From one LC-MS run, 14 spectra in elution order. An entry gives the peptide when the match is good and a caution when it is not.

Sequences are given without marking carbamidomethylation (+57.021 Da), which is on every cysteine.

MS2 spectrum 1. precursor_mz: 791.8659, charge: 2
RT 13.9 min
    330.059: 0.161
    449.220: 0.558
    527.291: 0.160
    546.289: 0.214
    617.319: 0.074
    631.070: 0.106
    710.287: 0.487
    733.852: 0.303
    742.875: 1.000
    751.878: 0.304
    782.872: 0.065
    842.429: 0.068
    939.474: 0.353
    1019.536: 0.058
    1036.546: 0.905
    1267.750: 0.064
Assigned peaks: {"546.289": "y_6", "617.319": "y_7 +A", "842.429": "y_9 +PQ", "939.474": "y_10 +P", "1036.546": "y_11 +P", "1019.536": "y_11-NH3", "449.220": "b_5-H3PO4", "742.875": "precursor-H3PO4^2", "782.872": "precursor-H2O^2"}
Candidates, best first: {"PPANS[+79.9663]PPPQAPAGSSK": "strong, 90%"}
Calculated monoisotopic mass: 1581.7188 Da; Intensity explained: 68%; Cleavages seen: 5 of 15

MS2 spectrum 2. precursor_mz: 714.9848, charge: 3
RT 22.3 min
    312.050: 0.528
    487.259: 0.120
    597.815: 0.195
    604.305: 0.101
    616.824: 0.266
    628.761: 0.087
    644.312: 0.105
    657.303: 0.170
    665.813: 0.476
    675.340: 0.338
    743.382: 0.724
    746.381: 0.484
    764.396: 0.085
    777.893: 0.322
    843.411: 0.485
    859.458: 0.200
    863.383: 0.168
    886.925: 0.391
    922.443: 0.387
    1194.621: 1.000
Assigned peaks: {"604.305": "y_6", "675.340": "y_7 +A", "746.381": "y_8 +A", "859.458": "y_9 +L", "1194.621": "y_12 +PTH", "597.815": "y_12^2", "743.382": "y_15^2 +PGH", "777.893": "y_16-H3PO4^2", "843.411": "y_17-H3PO4^2", "886.925": "y_18-H3PO4^2", "922.443": "y_19-H3PO4^2"}
Candidates, best first: {"NSASMS[+79.9663]PGHPTHLAAAASAER": "very strong, 99%"}
Calculated monoisotopic mass: 2141.9314 Da; Intensity explained: 70%; Cleavages seen: 6 of 20

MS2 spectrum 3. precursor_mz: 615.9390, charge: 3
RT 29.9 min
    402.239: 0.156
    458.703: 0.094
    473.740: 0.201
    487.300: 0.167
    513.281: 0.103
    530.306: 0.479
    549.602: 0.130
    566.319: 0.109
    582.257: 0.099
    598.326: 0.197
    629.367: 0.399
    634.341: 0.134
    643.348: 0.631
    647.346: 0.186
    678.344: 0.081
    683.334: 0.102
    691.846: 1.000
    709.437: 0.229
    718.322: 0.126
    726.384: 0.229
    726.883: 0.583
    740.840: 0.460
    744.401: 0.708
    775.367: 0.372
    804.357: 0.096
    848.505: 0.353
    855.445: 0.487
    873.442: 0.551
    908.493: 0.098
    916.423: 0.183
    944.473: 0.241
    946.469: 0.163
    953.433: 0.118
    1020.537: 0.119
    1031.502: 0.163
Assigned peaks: {"402.239": "y_3 +NLR", "530.306": "y_4 +Q", "629.367": "y_5 +V", "744.401": "y_6 +D", "873.442": "y_7 +E", "944.473": "y_8 +A", "1031.502": "y_9 +S", "513.281": "y_4-NH3", "726.384": "y_6-H2O", "855.445": "y_7-H2O", "804.357": "b_8-H3PO4"}
Candidates, best first: {"S[+79.9663]KSMSDVSAEDVQNLR": "weak, 40%", "SKSMS[+79.9663]DVSAEDVQNLR": "very weak, 25%", "SKS[+79.9663]MSDVSAEDVQNLR": "very weak, 25%"}
The fragments leave the site open.

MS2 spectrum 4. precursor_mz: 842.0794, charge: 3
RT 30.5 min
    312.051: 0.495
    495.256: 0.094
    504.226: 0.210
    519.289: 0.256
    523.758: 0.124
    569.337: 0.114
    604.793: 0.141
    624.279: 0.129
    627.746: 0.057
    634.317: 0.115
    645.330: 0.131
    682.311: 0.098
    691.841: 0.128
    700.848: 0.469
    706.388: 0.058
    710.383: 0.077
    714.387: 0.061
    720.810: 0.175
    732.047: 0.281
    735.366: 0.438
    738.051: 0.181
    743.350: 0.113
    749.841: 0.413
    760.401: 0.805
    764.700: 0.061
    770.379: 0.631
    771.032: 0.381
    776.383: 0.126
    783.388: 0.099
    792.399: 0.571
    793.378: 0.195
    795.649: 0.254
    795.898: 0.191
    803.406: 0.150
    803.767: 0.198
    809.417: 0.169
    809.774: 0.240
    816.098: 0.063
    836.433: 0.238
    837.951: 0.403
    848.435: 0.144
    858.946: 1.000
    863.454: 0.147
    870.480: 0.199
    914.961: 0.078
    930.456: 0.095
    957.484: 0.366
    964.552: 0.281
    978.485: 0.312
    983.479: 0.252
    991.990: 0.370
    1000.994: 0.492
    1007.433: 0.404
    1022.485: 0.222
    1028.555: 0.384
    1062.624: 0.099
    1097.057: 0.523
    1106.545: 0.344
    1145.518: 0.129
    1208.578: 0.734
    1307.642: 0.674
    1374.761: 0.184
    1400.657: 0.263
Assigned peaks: {"519.289": "y_5", "634.317": "y_6 +D", "735.366": "y_7 +T", "863.454": "y_8 +K", "978.485": "y_9 +D", "1208.578": "y_11 +TE", "604.793": "y_11^2", "1307.642": "y_12 +V", "858.946": "y_16^2", "1106.545": "y_20^2", "770.379": "y_21^3 +P", "645.330": "y_12-H2O^2", "957.484": "y_18-H3PO4^2", "1000.994": "y_19-H3PO4^2", "710.383": "b_7-H3PO4", "700.848": "b_13-NH3^2", "809.417": "precursor-H3PO4^3"}
Candidates, best first: {"SKPLSS[+79.9663]QPQAIVTEDKTDISSGR": "moderate, 80%", "SKPLS[+79.9663]SQPQAIVTEDKTDISSGR": "very weak, 15%"}
The fragments leave the site open.

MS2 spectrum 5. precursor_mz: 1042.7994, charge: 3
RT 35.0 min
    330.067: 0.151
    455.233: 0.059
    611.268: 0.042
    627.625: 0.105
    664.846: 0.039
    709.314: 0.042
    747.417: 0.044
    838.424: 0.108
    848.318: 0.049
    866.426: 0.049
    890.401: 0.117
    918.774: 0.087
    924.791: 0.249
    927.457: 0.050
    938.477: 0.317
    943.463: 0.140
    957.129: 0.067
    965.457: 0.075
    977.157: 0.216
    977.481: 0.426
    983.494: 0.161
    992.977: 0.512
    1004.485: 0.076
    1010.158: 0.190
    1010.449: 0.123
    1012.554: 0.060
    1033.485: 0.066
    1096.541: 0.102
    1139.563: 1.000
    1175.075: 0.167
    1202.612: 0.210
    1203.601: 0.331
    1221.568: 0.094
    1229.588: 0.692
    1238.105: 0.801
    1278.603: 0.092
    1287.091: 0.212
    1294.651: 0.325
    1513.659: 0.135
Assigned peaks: {"747.417": "y_6", "1012.554": "y_8 +HQ", "838.424": "y_13^2", "938.477": "y_15^2 +SL", "1139.563": "y_19^2", "1175.075": "y_20^2 +A", "1203.601": "y_21^2 +G", "1287.091": "y_22^2 +S[+79.9663]", "1238.105": "y_22-H3PO4^2", "1278.603": "y_22-NH3^2", "1294.651": "y_23-H3PO4^2", "455.233": "b_5-H3PO4"}
Candidates, best first: {"TGS[+79.9663]NIS[+79.9663]GASSDISLDEQYKHQLEETKK selected as M+1": "weak, 55%", "T[+79.9663]GSNIS[+79.9663]GASSDISLDEQYKHQLEETKK selected as M+1": "very weak, 30%"}
The fragments leave the site open.

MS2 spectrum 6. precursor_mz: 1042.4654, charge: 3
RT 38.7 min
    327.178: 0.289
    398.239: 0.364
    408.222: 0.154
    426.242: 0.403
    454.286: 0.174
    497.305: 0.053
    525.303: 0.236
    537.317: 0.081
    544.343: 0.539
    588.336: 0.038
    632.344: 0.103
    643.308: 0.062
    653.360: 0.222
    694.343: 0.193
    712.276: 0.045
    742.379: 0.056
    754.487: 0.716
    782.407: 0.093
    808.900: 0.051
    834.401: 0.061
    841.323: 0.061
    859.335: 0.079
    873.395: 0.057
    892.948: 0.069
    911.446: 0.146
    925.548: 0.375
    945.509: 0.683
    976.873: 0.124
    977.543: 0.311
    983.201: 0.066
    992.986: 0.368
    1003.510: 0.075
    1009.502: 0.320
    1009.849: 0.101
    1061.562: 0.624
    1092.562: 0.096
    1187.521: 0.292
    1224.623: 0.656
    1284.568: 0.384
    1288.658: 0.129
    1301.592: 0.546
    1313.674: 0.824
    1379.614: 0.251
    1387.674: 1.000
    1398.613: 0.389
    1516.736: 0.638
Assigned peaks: {"544.343": "y_5", "754.487": "y_7 +PI", "925.548": "y_9 +GN", "426.242": "b_5", "525.303": "b_6 +V", "653.360": "b_7 +Q", "782.407": "b_8 +E", "911.446": "b_9 +E", "1284.568": "b_12 +EED", "1398.613": "b_13 +N", "1224.623": "y_12-H3PO4", "1387.674": "y_13-H3PO4", "694.343": "y_13-H3PO4^2", "1516.736": "y_14-H3PO4", "1301.592": "y_23-H3PO4^2", "1379.614": "y_25-H3PO4^2", "408.222": "b_5-H2O", "398.239": "a_5"}
Candidates, best first: {"PTAGVVQEEEEDNLEYDS[+79.9663]DGNPIAPTKK": "very strong, 99%"}
Calculated monoisotopic mass: 3124.3762 Da; Intensity explained: 58%; Cleavages seen: 10 of 27

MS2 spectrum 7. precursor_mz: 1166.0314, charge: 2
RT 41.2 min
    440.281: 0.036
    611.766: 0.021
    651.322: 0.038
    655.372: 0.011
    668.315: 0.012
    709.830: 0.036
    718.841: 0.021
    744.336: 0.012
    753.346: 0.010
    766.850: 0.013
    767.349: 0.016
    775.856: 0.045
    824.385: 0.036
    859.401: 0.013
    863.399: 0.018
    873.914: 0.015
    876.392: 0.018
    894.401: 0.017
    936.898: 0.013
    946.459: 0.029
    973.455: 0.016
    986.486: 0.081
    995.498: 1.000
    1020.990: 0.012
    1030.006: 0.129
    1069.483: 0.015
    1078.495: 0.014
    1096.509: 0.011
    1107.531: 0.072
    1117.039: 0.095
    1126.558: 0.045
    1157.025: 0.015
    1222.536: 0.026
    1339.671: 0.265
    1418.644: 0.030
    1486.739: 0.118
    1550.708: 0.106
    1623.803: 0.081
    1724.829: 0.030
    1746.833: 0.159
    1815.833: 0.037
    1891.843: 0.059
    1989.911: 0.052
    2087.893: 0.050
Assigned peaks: {"440.281": "y_4", "655.372": "y_6 +TN", "1339.671": "y_12", "1486.739": "y_13 +F", "1623.803": "y_14 +H", "1724.829": "y_15 +T", "995.498": "y_18^2 +PPA", "2087.893": "b_19", "986.486": "y_18-H2O^2", "1030.006": "y_19-H3PO4^2", "894.401": "b_9-H3PO4", "1989.911": "b_19-H3PO4", "1117.039": "precursor-H3PO4^2", "1157.025": "precursor-H2O^2", "651.322": "int. PPATHF"}
Candidates, best first: {"SSS[+79.9663]PPATHFPDETEITNPVPK": "moderate, 75%", "S[+79.9663]SSPPATHFPDETEITNPVPK": "very weak, 10%"}
The fragments leave the site open.

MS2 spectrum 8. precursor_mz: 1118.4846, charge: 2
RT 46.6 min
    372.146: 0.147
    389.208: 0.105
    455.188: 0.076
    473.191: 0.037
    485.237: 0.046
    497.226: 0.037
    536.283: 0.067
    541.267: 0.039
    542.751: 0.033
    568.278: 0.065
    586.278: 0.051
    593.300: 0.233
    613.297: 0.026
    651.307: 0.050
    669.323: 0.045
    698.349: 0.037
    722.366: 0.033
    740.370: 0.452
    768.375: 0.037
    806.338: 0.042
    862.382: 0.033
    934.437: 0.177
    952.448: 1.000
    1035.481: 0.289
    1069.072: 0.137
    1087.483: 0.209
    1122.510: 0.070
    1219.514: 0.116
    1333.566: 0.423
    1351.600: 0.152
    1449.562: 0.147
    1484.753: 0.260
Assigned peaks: {"389.208": "y_4", "536.283": "y_5 +F", "593.300": "y_6 +G", "740.370": "y_7 +F", "952.448": "y_9 +PD", "485.237": "b_6", "586.278": "b_7 +T", "934.437": "y_9-H2O", "1035.481": "y_10-H3PO4", "1122.510": "y_11-H3PO4", "568.278": "b_7-H2O", "669.323": "b_8-H2O", "768.375": "b_9-H2O"}
Candidates, best first: {"IGGDAATTVNNST[+79.9663]PDFGFGGQK selected as M+2": "weak, 50%", "IGGDAATT[+79.9663]VN[+0.9840]NSTPDFGFGGQK selected as M+1": "very weak, 10%", "IGGDAATT[+79.9663]VNN[+0.9840]STPDFGFGGQK selected as M+1": "very weak, 10%", "IGGDAATTVNNS[+79.9663]TPDFGFGGQK selected as M+2": "very weak, 10%"}

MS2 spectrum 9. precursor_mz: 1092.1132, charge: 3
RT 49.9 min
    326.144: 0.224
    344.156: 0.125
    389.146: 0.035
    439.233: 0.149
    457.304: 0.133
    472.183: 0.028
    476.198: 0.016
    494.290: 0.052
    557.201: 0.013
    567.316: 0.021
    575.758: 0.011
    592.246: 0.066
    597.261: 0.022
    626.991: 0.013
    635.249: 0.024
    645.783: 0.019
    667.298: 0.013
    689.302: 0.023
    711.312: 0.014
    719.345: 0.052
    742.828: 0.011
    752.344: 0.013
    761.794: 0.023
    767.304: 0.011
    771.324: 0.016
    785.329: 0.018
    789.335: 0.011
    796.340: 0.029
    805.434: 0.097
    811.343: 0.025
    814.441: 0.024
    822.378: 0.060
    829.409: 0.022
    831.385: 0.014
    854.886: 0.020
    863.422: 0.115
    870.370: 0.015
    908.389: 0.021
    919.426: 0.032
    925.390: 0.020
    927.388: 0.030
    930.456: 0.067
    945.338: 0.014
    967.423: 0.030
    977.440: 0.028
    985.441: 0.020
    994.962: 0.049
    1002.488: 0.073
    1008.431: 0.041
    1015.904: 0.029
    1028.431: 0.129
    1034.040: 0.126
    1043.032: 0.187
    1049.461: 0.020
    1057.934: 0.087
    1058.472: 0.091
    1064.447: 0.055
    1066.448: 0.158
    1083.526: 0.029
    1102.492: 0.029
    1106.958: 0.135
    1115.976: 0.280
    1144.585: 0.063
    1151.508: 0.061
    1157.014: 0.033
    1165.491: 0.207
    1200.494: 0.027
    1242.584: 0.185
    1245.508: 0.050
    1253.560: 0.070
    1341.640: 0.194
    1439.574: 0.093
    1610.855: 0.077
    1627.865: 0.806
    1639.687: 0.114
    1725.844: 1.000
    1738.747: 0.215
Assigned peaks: {"557.201": "y_4", "945.338": "y_7 +CLD", "592.246": "b_5", "689.302": "b_6 +P", "1015.904": "b_17^2", "1115.976": "b_19^2 +TV", "1165.491": "b_20^2 +V", "1245.508": "b_21^2 +C", "767.304": "y_6-H2O", "1057.934": "b_18-NH3^2", "1106.958": "b_19-H2O^2"}
Candidates, best first: {"AKS[+79.9663]PQPPVEEEDEHFDDTVVCLDTYNC": "strong, 85%"}
Calculated monoisotopic mass: 3273.3156 Da; Intensity explained: 14%; Cleavages seen: 7 of 26

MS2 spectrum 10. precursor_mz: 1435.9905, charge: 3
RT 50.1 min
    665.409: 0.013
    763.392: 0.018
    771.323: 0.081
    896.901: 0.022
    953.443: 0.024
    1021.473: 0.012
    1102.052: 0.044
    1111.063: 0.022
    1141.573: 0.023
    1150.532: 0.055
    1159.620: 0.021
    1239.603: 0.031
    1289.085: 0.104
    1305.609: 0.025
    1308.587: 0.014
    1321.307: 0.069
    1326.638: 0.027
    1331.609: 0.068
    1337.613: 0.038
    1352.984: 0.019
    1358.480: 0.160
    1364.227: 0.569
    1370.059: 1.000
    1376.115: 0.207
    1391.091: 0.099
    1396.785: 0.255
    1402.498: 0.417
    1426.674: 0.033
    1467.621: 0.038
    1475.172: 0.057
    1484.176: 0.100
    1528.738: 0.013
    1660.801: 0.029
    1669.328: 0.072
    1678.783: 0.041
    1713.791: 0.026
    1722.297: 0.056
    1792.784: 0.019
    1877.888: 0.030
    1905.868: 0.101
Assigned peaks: {"763.392": "y_6", "771.323": "b_7", "1021.473": "b_9 +HL", "1150.532": "b_10 +E", "1308.587": "b_12 +SA", "1792.784": "b_16", "896.901": "b_16^2", "1905.868": "b_17 +L", "953.443": "b_17^2", "1426.674": "b_26^2", "1484.176": "b_27^2 +D", "665.409": "y_6-H3PO4", "1239.603": "y_10-H3PO4", "1528.738": "y_27-H3PO4^2", "1475.172": "b_27-H2O^2", "1678.783": "b_30-H2O^2", "1722.297": "b_31-H3PO4^2", "1877.888": "a_17"}
Candidates, best first: {"DREGPTDHLESACPLNLPLQNNHTAADMYLS[+79.9663]PVRS[+79.9663]PK selected as M+2": "moderate, 75%", "DREGPTDHLESACPLNLPLQNNHTAADMY[+79.9663]LSPVRS[+79.9663]PK selected as M+2": "very weak, 5%"}
The fragments leave the site open.

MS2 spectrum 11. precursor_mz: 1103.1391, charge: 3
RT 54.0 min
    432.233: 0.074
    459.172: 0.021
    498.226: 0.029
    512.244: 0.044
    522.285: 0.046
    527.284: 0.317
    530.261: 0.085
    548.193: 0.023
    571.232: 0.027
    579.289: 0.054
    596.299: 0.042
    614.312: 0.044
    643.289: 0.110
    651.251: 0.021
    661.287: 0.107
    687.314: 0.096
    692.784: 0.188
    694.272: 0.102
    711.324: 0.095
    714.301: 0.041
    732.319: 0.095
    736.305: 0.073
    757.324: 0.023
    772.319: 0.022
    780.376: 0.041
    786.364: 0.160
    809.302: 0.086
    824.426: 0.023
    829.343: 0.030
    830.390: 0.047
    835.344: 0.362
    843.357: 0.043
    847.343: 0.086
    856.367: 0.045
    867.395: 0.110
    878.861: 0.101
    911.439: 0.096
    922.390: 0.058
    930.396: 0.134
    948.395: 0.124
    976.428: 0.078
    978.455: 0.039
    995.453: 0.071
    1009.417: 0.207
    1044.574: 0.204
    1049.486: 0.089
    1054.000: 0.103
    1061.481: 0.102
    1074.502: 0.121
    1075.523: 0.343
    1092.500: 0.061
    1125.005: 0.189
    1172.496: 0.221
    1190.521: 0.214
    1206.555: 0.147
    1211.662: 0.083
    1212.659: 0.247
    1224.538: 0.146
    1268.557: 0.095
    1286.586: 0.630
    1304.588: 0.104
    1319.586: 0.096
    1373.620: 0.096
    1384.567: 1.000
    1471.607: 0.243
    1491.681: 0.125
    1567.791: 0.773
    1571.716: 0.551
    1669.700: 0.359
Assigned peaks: {"527.284": "y_5", "694.272": "y_6 +S[+79.9663]", "809.302": "y_7 +D", "922.390": "y_8 +L", "1009.417": "y_9 +S", "1172.496": "y_10 +Y", "1384.567": "y_12 +PD", "692.784": "y_12^2", "1471.607": "y_13 +S", "736.305": "y_13^2", "1669.700": "y_15 +PT", "835.344": "y_15^2", "878.861": "y_16^2 +S", "596.299": "y_6-H3PO4", "711.324": "y_7-H3PO4", "824.426": "y_8-H3PO4", "911.439": "y_9-H3PO4", "1074.502": "y_10-H3PO4", "1286.586": "y_12-H3PO4", "1373.620": "y_13-H3PO4", "687.314": "y_13-H3PO4^2", "1571.716": "y_15-H3PO4", "786.364": "y_15-H3PO4^2", "512.244": "b_5-H2O"}
Candidates, best first: {"ALSEEM[+15.9949]ADTLEEGSASPTSPDYSLDS[+79.9663]PGPEK selected as M+1": "moderate, 70%", "ALSEEMADTLEEGSASP[+15.9949]TSPDYSLDS[+79.9663]PGPEK selected as M+1": "very weak, 20%"}
The fragments leave the site open.

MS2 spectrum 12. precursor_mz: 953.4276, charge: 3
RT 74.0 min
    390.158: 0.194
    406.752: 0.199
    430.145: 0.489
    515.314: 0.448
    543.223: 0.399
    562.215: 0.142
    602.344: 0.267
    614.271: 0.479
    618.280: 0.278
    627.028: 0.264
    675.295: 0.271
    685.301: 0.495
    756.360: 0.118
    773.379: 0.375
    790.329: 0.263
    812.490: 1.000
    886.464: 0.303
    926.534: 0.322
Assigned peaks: {"515.314": "y_5", "602.344": "y_6 +S", "812.490": "y_8 +PL", "406.752": "y_8^2", "926.534": "y_9 +N", "562.215": "b_5", "675.295": "b_6 +L", "790.329": "b_7 +D", "618.280": "int. PYELD"}
Candidates, best first: {"GDPYELDPFDSSEELS[+79.9663]ANPLSPLSAK": "moderate, 65%", "GDPYELDPFDS[+79.9663]SEELSANPLSPLSAK": "very weak, 10%", "GDPYELDPFDSS[+79.9663]EELSANPLSPLSAK": "very weak, 10%"}
The fragments leave the site open.

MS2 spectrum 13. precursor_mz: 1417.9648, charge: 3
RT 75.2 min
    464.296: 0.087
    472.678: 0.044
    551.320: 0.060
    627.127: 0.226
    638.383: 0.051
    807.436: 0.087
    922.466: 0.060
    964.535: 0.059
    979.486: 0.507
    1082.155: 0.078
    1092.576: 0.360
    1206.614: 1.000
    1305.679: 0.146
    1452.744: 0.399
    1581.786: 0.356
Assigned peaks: {"551.320": "y_5", "807.436": "y_7 +QQ", "922.466": "y_8 +D", "979.486": "y_9 +G", "1092.576": "y_10 +L", "1206.614": "y_11 +N", "1305.679": "y_12 +V", "1452.744": "y_13 +F", "1581.786": "y_14 +E"}
Candidates, best first: {"S[+79.9663]IKPEVALLDTQDMENMSDDDGWEFVNLGDQQSFGIK": "weak, 40%", "SIKPEVALLDTQDMENMS[+79.9663]DDDGWEFVNLGDQQSFGIK": "very weak, 35%", "SIKPEVALLDT[+79.9663]QDMENMSDDDGWEFVNLGDQQSFGIK": "very weak, 15%"}
The fragments leave the site open.

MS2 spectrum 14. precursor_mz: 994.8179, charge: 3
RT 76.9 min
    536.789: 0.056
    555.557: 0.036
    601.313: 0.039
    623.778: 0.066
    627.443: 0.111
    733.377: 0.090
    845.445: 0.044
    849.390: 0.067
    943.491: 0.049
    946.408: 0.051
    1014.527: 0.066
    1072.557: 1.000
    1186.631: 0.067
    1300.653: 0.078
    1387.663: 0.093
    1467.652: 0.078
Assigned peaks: {"733.377": "y_7", "1072.557": "y_10 +PEI", "536.789": "y_10^2", "1300.653": "y_12 +DI", "849.390": "b_7", "1014.527": "y_20-H2O^2"}
Candidates, best first: {"TRS[+79.9663]PDVISSASTALSQDIPEIASEALSR selected as M+1": "very weak, 20%", "TRSPDVISSAS[+79.9663]TALSQDIPEIASEALSR selected as M+1": "very weak, 15%", "TRSPDVISSASTALS[+79.9663]QDIPEIASEALSR selected as M+1": "very weak, 10%", "TRSPDVISSAST[+79.9663]ALSQDIPEIASEALSR selected as M+1": "very weak, 5%"}
The fragments leave the site open.

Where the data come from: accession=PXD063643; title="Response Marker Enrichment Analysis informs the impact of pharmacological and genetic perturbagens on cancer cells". Source organism: Homo sapiens. Sample conditions: strain: P31/FUJ; material: acute myeloid leukaemia cell line cells; health: acute myeloid leukaemia; treatment: cytarabine; dose: 2 µM; time: 6 h; extract: phosphopeptide enrichment (TiO2). Proteins were subjected to digestion with trypsin. The experiment used Q Exactive as its mass spectrometer.